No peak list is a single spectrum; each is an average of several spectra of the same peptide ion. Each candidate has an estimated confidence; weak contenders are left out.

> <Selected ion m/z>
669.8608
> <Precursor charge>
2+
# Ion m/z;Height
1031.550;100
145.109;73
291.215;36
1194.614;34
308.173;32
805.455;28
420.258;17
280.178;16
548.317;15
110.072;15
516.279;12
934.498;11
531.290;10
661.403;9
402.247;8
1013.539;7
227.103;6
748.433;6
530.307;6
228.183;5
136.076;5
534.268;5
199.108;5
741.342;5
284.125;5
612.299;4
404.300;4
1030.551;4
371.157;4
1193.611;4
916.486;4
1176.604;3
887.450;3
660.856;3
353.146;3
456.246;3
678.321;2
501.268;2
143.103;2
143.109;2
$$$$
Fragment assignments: 291.215 = y(1)+; 420.258 = y(2)+; 548.317 = y(3)+; 661.403 = y(4)+; 748.433 = y(5)+; 805.455 = y(6)+; 934.498 = y(7)+; 1031.550 = y(8)+; 516.279 = y(8)++; 308.173 = b(1)+; 534.268 = b(3)+; 678.321 = b(5)+; 402.247 = y(2)-H2O+; 530.307 = y(3)-H2O+; 531.290 = y(3)-NH3+; 916.486 = y(7)-H2O+; 1013.539 = y(8)-H2O+; 280.178 = a(1)+; 660.856 = prec-H2O++; 199.108 = int. PE-CO; 227.103 = int. PE; 284.125 = int. PEG; 371.157 = int. PEGS; 612.299 = int. PEGSLQ; 136.076 = Y immonium; 145.109 = whole tag
Putative peptide: (itraq4)-YPEGSLQEK(itraq4) (secure, 99%)
Modifications: an iTRAQ 4-plex tag on the N-terminus and an iTRAQ 4-plex tag on K9 | Intensity explained: 83% | Bond coverage: 8 of 8

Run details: The sample originates from Plasmodium falciparum. Fragmentation was done with HCD.